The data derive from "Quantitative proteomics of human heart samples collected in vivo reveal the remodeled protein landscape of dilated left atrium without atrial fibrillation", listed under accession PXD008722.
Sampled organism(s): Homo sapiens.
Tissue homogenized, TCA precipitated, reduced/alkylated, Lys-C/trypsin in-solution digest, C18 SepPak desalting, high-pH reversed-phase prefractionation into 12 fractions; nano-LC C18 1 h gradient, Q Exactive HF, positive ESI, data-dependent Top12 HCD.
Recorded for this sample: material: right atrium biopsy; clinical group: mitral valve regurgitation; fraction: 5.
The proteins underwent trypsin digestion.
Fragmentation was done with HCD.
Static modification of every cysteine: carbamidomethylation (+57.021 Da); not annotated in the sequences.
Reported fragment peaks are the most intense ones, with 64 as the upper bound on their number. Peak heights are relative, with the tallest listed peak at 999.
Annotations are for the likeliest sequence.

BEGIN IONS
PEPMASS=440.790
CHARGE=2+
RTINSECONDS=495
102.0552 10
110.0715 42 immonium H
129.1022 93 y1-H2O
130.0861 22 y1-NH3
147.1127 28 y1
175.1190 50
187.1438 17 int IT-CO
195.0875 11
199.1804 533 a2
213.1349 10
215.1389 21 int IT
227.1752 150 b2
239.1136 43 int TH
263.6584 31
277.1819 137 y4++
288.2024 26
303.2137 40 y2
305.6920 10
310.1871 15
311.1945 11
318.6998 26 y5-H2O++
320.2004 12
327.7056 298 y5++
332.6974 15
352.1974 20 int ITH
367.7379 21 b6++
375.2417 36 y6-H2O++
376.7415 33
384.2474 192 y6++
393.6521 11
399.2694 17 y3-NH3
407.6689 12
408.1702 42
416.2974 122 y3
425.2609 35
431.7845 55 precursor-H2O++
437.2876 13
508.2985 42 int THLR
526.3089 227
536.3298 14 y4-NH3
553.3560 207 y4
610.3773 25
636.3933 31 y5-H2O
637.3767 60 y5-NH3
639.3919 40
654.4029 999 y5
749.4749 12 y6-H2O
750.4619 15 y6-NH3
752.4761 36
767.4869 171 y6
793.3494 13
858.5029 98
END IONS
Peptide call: IITHLRK, 99%
Modifications: none
Monoisotopic mass: 879.5654 Da
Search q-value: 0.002
From protein: Metaxin-1 (MTX1, Q13505)
Location: 219-225